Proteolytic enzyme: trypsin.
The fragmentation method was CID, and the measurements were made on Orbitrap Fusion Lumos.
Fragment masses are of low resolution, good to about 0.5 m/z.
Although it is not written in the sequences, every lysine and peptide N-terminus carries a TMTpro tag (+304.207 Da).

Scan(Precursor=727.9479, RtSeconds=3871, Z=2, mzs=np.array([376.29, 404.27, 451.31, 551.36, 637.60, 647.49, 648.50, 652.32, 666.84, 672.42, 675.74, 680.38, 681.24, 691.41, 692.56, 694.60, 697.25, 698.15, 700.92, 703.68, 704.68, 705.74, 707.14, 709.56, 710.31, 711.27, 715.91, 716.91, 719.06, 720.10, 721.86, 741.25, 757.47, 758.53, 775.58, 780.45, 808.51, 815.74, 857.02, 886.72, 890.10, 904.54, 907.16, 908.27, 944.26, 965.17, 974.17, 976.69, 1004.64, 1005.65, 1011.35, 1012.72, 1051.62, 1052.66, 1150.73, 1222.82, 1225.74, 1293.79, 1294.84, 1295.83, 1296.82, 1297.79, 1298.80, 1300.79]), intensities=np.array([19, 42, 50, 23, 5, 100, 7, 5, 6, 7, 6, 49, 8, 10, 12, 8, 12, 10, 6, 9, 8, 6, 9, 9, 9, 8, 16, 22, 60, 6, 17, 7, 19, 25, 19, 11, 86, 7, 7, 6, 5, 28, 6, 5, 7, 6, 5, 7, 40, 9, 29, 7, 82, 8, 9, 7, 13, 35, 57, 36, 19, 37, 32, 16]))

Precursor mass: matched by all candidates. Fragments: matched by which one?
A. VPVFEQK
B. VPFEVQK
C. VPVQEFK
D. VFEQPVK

The answer is D, VFEQPVK. How many b and y ions match? 4 for A, 5 for B, 5 for C and 10 for D.

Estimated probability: 0.95
Labelled peaks:
376.29: a1+
404.27: b1+
451.31: y1+
551.36: b2+
647.49: y3+
648.50: y3+ isotope
652.32: a3+
680.38: b3+
681.24: b3+ isotope
719.06: precursor-H2O++
757.47: y4-H2O+
758.53: y4-NH3+
775.58: y4+
780.45: a4+
808.51: b4+
904.54: y5+
1004.64: b6+
1005.65: b6+ isotope
1051.62: y6+
1052.66: y6+ isotope